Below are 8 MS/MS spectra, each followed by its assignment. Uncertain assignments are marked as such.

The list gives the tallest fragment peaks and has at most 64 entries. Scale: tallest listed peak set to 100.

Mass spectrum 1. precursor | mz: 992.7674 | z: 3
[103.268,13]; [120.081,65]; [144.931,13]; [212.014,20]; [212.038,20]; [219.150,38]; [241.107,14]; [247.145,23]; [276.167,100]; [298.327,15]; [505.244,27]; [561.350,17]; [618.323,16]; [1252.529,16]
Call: FVSLDDDFAQTDQEIEMENMLNDTR
Probability: 0.60
Observed mass: 2975.280 Da
Assignments:
[103.268,13] [unknown]; [120.081,65] [imm. F]; [144.931,13] [unknown]; [212.014,20] [unknown]; [212.038,20] [unknown]; [219.150,38] [a2]; [241.107,14] [unknown]; [247.145,23] [b2]; [276.167,100] [y2]; [298.327,15] [unknown]; [505.244,27] [y4]; [561.350,17] [unknown]; [618.323,16] [y5]; [1252.529,16] [y10]

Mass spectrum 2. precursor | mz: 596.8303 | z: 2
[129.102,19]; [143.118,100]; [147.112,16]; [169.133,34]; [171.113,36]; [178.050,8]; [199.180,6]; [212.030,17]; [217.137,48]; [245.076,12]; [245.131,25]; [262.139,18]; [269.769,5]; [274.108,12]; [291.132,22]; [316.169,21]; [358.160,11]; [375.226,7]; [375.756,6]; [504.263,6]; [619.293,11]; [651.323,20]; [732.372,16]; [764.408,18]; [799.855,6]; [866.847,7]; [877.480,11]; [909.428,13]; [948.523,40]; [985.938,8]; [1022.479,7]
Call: IMALISNQFR
Probability: 0.90
Taxon: Bacillus subtilis
Observed mass: 1191.646 Da
Assignments:
[129.102,19] [unknown]; [143.118,100] [unknown]; [147.112,16] [unknown]; [169.133,34] [unknown]; [171.113,36] [unknown]; [178.050,8] [unknown]; [199.180,6] [unknown]; [212.030,17] [unknown]; [217.137,48] [a2]; [245.076,12] [unknown]; [245.131,25] [b2]; [262.139,18] [unknown]; [269.769,5] [unknown]; [274.108,12] [unknown]; [291.132,22] [unknown]; [316.169,21] [b3]; [358.160,11] [unknown]; [375.226,7] [unknown]; [375.756,6] [unknown]; [504.263,6] [unknown]; [619.293,11] [unknown]; [651.323,20] [y5]; [732.372,16] [unknown]; [764.408,18] [y6]; [799.855,6] [unknown]; [866.847,7] [unknown]; [877.480,11] [y7]; [909.428,13] [unknown]; [948.523,40] [y8]; [985.938,8] [unknown]; [1022.479,7] [unknown]

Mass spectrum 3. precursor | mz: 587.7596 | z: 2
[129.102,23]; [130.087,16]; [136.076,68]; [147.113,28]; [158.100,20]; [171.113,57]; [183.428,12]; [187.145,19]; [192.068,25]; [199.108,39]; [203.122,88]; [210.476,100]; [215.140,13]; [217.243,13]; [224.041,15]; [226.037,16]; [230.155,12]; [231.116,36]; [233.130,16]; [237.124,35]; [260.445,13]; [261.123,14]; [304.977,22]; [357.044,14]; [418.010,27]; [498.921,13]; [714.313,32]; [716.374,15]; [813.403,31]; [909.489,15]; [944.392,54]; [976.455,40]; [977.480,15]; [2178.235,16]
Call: MVTEFGM[Oxidation]SEK
Probability: 0.90
Taxon: Bacillus subtilis
Observed mass: 1173.505 Da
Assignments:
[129.102,23] [y1-H2O]; [130.087,16] [y1-NH3]; [136.076,68] [unknown]; [147.113,28] [y1]; [158.100,20] [unknown]; [171.113,57] [unknown]; [183.428,12] [unknown]; [187.145,19] [unknown]; [192.068,25] [unknown]; [199.108,39] [unknown]; [203.122,88] [a2]; [210.476,100] [unknown]; [215.140,13] [unknown]; [217.243,13] [unknown]; [224.041,15] [unknown]; [226.037,16] [unknown]; [230.155,12] [unknown]; [231.116,36] [b2]; [233.130,16] [unknown]; [237.124,35] [unknown]; [260.445,13] [unknown]; [261.123,14] [unknown]; [304.977,22] [unknown]; [357.044,14] [unknown]; [418.010,27] [unknown]; [498.921,13] [unknown]; [714.313,32] [y6]; [716.374,15] [unknown]; [813.403,31] [unknown]; [909.489,15] [unknown]; [944.392,54] [y8]; [976.455,40] [unknown]; [977.480,15] [unknown]; [2178.235,16] [unknown]

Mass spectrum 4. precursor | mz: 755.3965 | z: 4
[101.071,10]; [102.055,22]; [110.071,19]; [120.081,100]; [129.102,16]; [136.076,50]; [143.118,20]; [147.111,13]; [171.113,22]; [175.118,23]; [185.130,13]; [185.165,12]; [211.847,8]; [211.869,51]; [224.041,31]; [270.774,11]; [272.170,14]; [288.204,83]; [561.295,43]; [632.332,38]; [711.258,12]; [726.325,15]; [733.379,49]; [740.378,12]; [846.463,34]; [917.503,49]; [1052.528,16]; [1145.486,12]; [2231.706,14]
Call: GHHLFAQANSLAVAVIDDELALTASADIR
Probability: 0.90
Taxon: Bacillus subtilis
Observed mass: 3017.557 Da
Assignments:
[101.071,10] [imm. Q]; [102.055,22] [imm. E]; [110.071,19] [imm. H]; [120.081,100] [imm. F]; [129.102,16] [unknown]; [136.076,50] [unknown]; [143.118,20] [int AV-CO]; [147.111,13] [unknown]; [171.113,22] [int AV]; [175.118,23] [y1]; [185.130,13] [unknown]; [185.165,12] [unknown]; [211.847,8] [unknown]; [211.869,51] [unknown]; [224.041,31] [unknown]; [270.774,11] [unknown]; [272.170,14] [unknown]; [288.204,83] [y2]; [561.295,43] [y5]; [632.332,38] [y6]; [711.258,12] [unknown]; [726.325,15] [unknown]; [733.379,49] [y7]; [740.378,12] [unknown]; [846.463,34] [y8]; [917.503,49] [y9]; [1052.528,16] [unknown]; [1145.486,12] [unknown]; [2231.706,14] [unknown]

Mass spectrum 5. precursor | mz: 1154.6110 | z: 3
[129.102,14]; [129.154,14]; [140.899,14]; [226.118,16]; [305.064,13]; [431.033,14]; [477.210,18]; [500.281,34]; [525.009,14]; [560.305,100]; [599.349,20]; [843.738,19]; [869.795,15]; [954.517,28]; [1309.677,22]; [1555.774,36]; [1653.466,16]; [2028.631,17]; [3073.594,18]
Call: SGNKLVLNVGYSHPVEIVPEEGIEIEVPSQTK
Probability: 0.60
Observed mass: 3460.811 Da
Assignments:
[129.102,14] [y1-H2O]; [129.154,14] [unknown]; [140.899,14] [unknown]; [226.118,16] [unknown]; [305.064,13] [unknown]; [431.033,14] [unknown]; [477.210,18] [unknown]; [500.281,34] [b5]; [525.009,14] [unknown]; [560.305,100] [y5]; [599.349,20] [b6]; [843.738,19] [unknown]; [869.795,15] [unknown]; [954.517,28] [unknown]; [1309.677,22] [y24-H2O++]; [1555.774,36] [y14]; [1653.466,16] [unknown]; [2028.631,17] [unknown]; [3073.594,18] [unknown]

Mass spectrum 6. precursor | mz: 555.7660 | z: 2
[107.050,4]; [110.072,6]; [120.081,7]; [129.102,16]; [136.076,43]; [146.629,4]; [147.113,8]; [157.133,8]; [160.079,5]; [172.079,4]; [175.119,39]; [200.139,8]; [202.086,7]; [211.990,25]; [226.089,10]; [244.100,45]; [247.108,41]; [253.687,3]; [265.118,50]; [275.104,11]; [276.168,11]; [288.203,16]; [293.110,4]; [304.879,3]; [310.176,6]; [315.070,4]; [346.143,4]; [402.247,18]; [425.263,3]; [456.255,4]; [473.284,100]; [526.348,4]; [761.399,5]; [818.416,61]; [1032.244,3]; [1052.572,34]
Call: YENELC[+71.0371]LR
Probability: 0.90
Observed mass: 1109.517 Da
Assignments:
[107.050,4] [unknown]; [110.072,6] [unknown]; [120.081,7] [unknown]; [129.102,16] [unknown]; [136.076,43] [imm. Y]; [146.629,4] [unknown]; [147.113,8] [unknown]; [157.133,8] [unknown]; [160.079,5] [unknown]; [172.079,4] [unknown]; [175.119,39] [y1]; [200.139,8] [unknown]; [202.086,7] [unknown]; [211.990,25] [unknown]; [226.089,10] [unknown]; [244.100,45] [unknown]; [247.108,41] [unknown]; [253.687,3] [unknown]; [265.118,50] [a2]; [275.104,11] [b2-H2O]; [276.168,11] [unknown]; [288.203,16] [y2]; [293.110,4] [b2]; [304.879,3] [unknown]; [310.176,6] [unknown]; [315.070,4] [unknown]; [346.143,4] [unknown]; [402.247,18] [unknown]; [425.263,3] [unknown]; [456.255,4] [unknown]; [473.284,100] [unknown]; [526.348,4] [unknown]; [761.399,5] [unknown]; [818.416,61] [y6]; [1032.244,3] [unknown]; [1052.572,34] [unknown]

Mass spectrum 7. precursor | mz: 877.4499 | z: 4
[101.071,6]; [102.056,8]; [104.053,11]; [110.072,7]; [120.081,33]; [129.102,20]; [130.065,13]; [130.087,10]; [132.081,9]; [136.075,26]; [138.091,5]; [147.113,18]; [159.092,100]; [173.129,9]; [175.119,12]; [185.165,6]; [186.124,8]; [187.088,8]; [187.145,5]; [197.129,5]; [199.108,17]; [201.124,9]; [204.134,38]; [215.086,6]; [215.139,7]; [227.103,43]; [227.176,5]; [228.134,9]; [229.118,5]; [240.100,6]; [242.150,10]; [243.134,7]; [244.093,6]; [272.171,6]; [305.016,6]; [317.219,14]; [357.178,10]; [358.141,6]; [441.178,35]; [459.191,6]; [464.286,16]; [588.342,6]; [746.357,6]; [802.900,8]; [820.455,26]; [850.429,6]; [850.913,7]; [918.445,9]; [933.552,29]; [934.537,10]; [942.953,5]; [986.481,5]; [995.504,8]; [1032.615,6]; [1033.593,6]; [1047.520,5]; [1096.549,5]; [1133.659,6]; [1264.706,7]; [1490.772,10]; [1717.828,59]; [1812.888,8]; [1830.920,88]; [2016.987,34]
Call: EAEQHGIAFIHQELNIWPEMTVLENLFIGK
Probability: 0.90
Taxon: Bacillus subtilis
Observed mass: 3505.770 Da
Assignments:
[101.071,6] [imm. Q]; [102.056,8] [a1]; [104.053,11] [imm. M]; [110.072,7] [imm. H]; [120.081,33] [imm. F]; [129.102,20] [y1-H2O]; [130.065,13] [unknown]; [130.087,10] [y1-NH3]; [132.081,9] [unknown]; [136.075,26] [unknown]; [138.091,5] [unknown]; [147.113,18] [y1]; [159.092,100] [imm. W]; [173.129,9] [int TV-CO]; [175.119,12] [unknown]; [185.165,6] [unknown]; [186.124,8] [y2-H2O]; [187.088,8] [unknown]; [187.145,5] [unknown]; [197.129,5] [unknown]; [199.108,17] [int PE-CO]; [201.124,9] [int TV]; [204.134,38] [y2]; [215.086,6] [unknown]; [215.139,7] [int EL-CO]; [227.103,43] [int PE]; [227.176,5] [unknown]; [228.134,9] [int LN]; [229.118,5] [unknown]; [240.100,6] [unknown]; [242.150,10] [int GIA]; [243.134,7] [int EL]; [244.093,6] [int EN]; [272.171,6] [unknown]; [305.016,6] [unknown]; [317.219,14] [y3]; [357.178,10] [int ELN]; [358.141,6] [int PEM]; [441.178,35] [unknown]; [459.191,6] [int PEMT]; [464.286,16] [y4]; [588.342,6] [unknown]; [746.357,6] [unknown]; [802.900,8] [unknown]; [820.455,26] [y7]; [850.429,6] [b15-H2O++]; [850.913,7] [b15-NH3++]; [918.445,9] [unknown]; [933.552,29] [y8]; [934.537,10] [unknown]; [942.953,5] [unknown]; [986.481,5] [unknown]; [995.504,8] [unknown]; [1032.615,6] [y9]; [1033.593,6] [unknown]; [1047.520,5] [unknown]; [1096.549,5] [b10]; [1133.659,6] [y10]; [1264.706,7] [y11]; [1490.772,10] [y13]; [1717.828,59] [b15]; [1812.888,8] [b16-H2O]; [1830.920,88] [b16]; [2016.987,34] [b17]

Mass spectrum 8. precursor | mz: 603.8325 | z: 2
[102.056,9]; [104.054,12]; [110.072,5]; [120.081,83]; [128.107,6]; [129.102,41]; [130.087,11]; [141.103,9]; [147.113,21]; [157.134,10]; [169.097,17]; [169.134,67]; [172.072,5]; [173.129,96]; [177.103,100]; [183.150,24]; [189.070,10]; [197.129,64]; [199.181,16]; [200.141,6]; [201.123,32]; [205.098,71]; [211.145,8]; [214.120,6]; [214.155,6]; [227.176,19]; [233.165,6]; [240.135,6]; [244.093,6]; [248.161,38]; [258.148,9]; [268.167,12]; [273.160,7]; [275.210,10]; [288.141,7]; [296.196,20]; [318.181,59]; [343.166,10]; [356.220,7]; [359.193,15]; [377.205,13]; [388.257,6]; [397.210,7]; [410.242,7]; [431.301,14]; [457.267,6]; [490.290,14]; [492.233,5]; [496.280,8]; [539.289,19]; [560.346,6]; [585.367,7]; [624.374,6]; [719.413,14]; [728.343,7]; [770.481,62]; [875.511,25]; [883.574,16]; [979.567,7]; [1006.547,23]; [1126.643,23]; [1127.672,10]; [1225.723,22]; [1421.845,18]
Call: SIMGVMSLGIAK
Probability: 0.90
Taxon: Bacillus subtilis
Observed mass: 1205.650 Da
Assignments:
[102.056,9] [unknown]; [104.054,12] [imm. M]; [110.072,5] [unknown]; [120.081,83] [unknown]; [128.107,6] [unknown]; [129.102,41] [y1-H2O]; [130.087,11] [y1-NH3]; [141.103,9] [unknown]; [147.113,21] [y1]; [157.134,10] [unknown]; [169.097,17] [unknown]; [169.134,67] [unknown]; [172.072,5] [unknown]; [173.129,96] [a2]; [177.103,100] [unknown]; [183.150,24] [unknown]; [189.070,10] [unknown]; [197.129,64] [unknown]; [199.181,16] [unknown]; [200.141,6] [y2-H2O]; [201.123,32] [b2]; [205.098,71] [unknown]; [211.145,8] [unknown]; [214.120,6] [unknown]; [214.155,6] [unknown]; [227.176,19] [unknown]; [233.165,6] [unknown]; [240.135,6] [unknown]; [244.093,6] [unknown]; [248.161,38] [unknown]; [258.148,9] [unknown]; [268.167,12] [unknown]; [273.160,7] [unknown]; [275.210,10] [unknown]; [288.141,7] [unknown]; [296.196,20] [unknown]; [318.181,59] [unknown]; [343.166,10] [unknown]; [356.220,7] [unknown]; [359.193,15] [unknown]; [377.205,13] [unknown]; [388.257,6] [y4]; [397.210,7] [unknown]; [410.242,7] [unknown]; [431.301,14] [unknown]; [457.267,6] [unknown]; [490.290,14] [unknown]; [492.233,5] [unknown]; [496.280,8] [unknown]; [539.289,19] [unknown]; [560.346,6] [unknown]; [585.367,7] [unknown]; [624.374,6] [unknown]; [719.413,14] [y7]; [728.343,7] [unknown]; [770.481,62] [unknown]; [875.511,25] [y9]; [883.574,16] [unknown]; [979.567,7] [unknown]; [1006.547,23] [y10]; [1126.643,23] [unknown]; [1127.672,10] [unknown]; [1225.723,22] [unknown]; [1421.845,18] [unknown]

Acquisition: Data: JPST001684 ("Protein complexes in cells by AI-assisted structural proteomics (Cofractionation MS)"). The specimen is from Bacillus subtilis subsp. subtilis str. 168. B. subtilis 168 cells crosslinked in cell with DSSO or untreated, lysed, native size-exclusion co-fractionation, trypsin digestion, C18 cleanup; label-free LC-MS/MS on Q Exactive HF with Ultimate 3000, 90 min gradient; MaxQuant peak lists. Digestion: trypsin.